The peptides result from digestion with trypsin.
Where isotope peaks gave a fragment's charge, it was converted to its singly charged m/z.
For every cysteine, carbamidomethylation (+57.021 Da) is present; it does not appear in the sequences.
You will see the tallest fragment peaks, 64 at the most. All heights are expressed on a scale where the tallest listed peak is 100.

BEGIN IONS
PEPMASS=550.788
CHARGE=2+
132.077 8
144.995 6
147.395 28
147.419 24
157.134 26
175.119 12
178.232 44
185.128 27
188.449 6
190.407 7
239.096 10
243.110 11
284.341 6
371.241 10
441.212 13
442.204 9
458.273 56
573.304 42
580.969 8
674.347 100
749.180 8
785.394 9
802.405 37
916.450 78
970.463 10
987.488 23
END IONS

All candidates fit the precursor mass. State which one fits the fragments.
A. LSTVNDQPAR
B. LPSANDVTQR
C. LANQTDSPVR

LANQTDSPVR (C).

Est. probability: 99%
Matched peaks:
* 157.13 = a2
* 175.12 = y1
* 185.13 = b2
* 243.11 = NQ internal
* 371.24 = y3
* 458.27 = y4
* 573.30 = y5
* 674.35 = y6
* 802.41 = y7
* 916.45 = y8
* 970.46 = y9-NH3
* 987.49 = y9